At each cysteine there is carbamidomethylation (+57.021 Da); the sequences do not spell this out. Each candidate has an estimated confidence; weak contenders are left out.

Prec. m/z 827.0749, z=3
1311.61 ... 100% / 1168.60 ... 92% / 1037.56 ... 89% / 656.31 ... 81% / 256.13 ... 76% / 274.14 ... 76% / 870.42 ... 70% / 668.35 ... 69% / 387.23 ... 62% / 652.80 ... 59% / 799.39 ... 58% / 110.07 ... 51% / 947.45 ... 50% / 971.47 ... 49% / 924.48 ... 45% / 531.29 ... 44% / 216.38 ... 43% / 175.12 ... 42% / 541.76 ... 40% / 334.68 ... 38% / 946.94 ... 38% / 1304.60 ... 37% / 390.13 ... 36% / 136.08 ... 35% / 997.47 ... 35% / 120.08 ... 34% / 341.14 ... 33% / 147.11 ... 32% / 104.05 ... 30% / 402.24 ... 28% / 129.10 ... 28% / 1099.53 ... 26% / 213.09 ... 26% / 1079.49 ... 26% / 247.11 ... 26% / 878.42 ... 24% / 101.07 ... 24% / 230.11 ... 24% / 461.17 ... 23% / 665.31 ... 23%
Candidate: SSVLVTHAELMPDQTAMHEVQR (0.99)
Modified residues: none
Calculated mass: 2478.1995 Da
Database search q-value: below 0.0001
Organism: Homo sapiens
Residues the ladder does not order: S1-V3, A8-E9, P12-D13, V20-Q21
Peak annotations: 101.07 imm Q | 104.05 imm M | 110.07 imm H | 175.12 y1+ | 213.09 int. PD | 230.11 int. QT | 256.13 b3-H2O+ | 274.14 b3+ | 334.68 y5++ | 341.14 int. PDQ | 387.23 b4+ | 402.24 y3+ | 531.29 y4+ | 541.76 y9-NH3++ | 656.31 y11++ | 668.35 y5+ | 799.39 y6+ | 870.42 y7+ | 878.42 y15++ | 924.48 b9+ | 946.94 y16++ | 947.45 y16++ M+1 | 971.47 y8+ | 997.47 y17++ | 1037.56 b10+ | 1099.53 y9+ | 1168.60 b11+ | 1311.61 y11+

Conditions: The sample originates from Homo sapiens. Sample details: material: brain tissue; clinical group: idiopathic Parkinson's disease. Protease: trypsin. The measurements used Q Exactive HF as the mass spectrometer and HCD for fragmentation.